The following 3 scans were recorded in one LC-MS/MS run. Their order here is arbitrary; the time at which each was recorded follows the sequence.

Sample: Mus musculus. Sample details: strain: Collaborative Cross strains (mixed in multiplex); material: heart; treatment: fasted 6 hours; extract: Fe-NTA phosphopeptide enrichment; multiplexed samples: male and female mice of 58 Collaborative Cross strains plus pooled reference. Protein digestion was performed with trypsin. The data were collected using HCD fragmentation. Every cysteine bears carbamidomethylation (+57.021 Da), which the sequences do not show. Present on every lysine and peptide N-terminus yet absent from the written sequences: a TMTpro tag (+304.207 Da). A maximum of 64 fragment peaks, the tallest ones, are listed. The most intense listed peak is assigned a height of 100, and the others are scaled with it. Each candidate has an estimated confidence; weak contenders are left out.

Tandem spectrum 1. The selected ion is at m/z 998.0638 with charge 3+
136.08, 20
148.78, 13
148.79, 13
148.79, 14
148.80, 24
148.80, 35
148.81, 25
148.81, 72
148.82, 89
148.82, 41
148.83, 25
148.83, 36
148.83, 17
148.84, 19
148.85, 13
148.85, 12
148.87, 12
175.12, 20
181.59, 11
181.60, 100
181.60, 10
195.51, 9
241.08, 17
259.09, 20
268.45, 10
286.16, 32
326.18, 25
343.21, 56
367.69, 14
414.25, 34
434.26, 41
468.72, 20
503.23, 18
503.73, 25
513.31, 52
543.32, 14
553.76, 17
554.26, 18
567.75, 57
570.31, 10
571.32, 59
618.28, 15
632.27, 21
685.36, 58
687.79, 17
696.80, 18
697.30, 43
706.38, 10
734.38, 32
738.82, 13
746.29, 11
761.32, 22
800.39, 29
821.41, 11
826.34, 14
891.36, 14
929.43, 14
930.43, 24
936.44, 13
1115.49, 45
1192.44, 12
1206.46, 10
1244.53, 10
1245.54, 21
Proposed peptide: EHYSDS(+79.97)EEEEEEGEEDGDVAPAR
How sure: almost certain
Peak identities:
175.12  y1
343.21  y3
414.25  y4
513.31  y5
685.36  y7
800.39  y8
929.43  y9
1115.49  y11
1244.53  y12
434.26  b1
571.32  b2
286.16  b2^2+
734.38  b3
367.69  b3^2+
821.41  b4
936.44  b5
468.72  b5^2+
326.18  y3-NH3
503.23  b6-H3PO4^2+
567.75  b7-H3PO4^2+
632.27  b8-H3PO4^2+
696.80  b9-H3PO4^2+
761.32  b10-H3PO4^2+
543.32  a2
706.38  a3
241.08  int EE-H2O
259.09  int EE
136.08  Imm-Y
RT (min): 21.0

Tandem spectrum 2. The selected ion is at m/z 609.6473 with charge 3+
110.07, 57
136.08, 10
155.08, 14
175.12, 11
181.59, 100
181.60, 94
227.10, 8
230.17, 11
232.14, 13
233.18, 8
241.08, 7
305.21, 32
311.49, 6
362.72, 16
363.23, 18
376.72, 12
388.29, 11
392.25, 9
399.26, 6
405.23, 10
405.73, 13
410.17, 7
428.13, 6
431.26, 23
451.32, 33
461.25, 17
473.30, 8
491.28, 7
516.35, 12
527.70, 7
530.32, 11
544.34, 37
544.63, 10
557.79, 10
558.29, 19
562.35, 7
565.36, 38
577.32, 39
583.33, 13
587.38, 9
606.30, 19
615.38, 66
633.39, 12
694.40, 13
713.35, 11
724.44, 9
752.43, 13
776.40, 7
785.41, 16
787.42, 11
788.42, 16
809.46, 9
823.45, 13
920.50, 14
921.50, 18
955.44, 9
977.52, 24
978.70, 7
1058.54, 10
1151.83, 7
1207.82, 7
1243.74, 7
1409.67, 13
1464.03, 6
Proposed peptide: GS(+79.97)LAHGPEENK
How sure: almost certain
Peak identities:
451.32  y1
565.36  y2
694.40  y3
823.45  y4
920.50  y5
977.52  y6
557.79  y7^2+
713.35  b4
431.26  b2-H3PO4
544.34  b3-H3PO4
615.38  b4-H3PO4
752.43  b5-H3PO4
376.72  b5-H3PO4^2+
809.46  b6-H3PO4
405.23  b6-H3PO4^2+
110.07  Imm-H
305.21  intact tag
RT (min): 28.0

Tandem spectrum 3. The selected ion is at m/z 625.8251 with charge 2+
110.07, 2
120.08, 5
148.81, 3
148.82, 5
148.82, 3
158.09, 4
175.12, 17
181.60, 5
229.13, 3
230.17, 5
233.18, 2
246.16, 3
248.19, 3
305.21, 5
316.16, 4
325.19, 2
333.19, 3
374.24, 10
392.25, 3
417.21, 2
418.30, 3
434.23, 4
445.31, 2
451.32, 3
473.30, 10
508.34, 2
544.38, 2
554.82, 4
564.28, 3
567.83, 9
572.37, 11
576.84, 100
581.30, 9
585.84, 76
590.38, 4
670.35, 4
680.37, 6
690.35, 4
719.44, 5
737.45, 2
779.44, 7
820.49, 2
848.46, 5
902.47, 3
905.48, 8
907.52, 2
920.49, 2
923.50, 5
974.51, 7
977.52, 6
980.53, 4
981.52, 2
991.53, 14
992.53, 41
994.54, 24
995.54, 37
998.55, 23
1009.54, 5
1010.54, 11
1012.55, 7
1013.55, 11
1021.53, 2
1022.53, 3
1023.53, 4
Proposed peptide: S(+79.97)VVFTSAR
How sure: almost certain
Peak identities:
175.12  y1
246.16  y2
333.19  y3
434.23  y4
581.30  y5
680.37  y6
779.44  y7
670.35  b3
158.09  y1-NH3
229.13  y2-NH3
316.16  y3-NH3
417.21  y4-NH3
564.28  y5-NH3
473.30  b2-H3PO4
572.37  b3-H3PO4
719.44  b4-H3PO4
820.49  b5-H3PO4
907.52  b6-H3PO4
576.84  precursor-H3PO4^2+
120.08  Imm-F
305.21  intact tag
RT (min): 45.6